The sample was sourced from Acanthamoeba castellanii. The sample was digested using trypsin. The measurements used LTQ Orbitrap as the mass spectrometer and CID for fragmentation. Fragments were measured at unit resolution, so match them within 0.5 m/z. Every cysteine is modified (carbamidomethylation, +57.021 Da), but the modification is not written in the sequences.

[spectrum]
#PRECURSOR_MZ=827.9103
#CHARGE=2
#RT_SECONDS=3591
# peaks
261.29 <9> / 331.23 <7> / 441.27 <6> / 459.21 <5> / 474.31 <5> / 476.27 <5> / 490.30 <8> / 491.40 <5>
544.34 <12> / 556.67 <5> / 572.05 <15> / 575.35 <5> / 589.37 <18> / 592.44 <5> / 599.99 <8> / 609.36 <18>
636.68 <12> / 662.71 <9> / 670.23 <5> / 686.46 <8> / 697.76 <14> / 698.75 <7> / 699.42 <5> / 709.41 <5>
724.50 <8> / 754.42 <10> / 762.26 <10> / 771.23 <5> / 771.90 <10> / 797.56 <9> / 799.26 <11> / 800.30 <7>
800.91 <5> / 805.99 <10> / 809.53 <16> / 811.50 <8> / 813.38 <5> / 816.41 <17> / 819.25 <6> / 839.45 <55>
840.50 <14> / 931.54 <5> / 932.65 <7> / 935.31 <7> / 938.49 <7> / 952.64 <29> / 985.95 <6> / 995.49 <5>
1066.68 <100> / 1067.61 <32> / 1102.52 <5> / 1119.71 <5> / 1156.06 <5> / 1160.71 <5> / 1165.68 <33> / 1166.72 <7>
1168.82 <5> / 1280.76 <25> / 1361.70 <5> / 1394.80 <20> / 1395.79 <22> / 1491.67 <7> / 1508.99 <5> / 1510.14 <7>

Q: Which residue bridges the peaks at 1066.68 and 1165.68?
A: The spacing of 99.00 matches valine (V), whose residue mass is 99.07.

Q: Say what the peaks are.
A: b2 261.29; y3 331.23; b4 490.30; b5 589.37; y5-NH3 592.44; y5 609.36; b6-NH3 686.46; y6 724.50; b7 816.41; precursor-H2O²⁺ 819.25; y7 839.45; y7 isotope 840.50; b8 931.54; y8 952.64; y9 1066.68; y9 isotope 1067.61; y10 1165.68; y10 isotope 1166.72; y11 1280.76; y12 1394.80; b12 1395.79

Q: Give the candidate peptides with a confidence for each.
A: IFNDVNIDDFMAIK 99%

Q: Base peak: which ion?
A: m/z 1066.68 represents y9, namely the last 9 residues (NIDDFMAIK), charge 1+.

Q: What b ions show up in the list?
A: b2, b4, b5, b7, b8 and b12.

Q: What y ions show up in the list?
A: y3, y5, y6, y7, y8, y9, y10, y11 and y12.

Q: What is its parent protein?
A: Inosineuridine preferring nucleoside hydrolase family protein (ACA1_391430, L8GQ41), residues 58 to 71.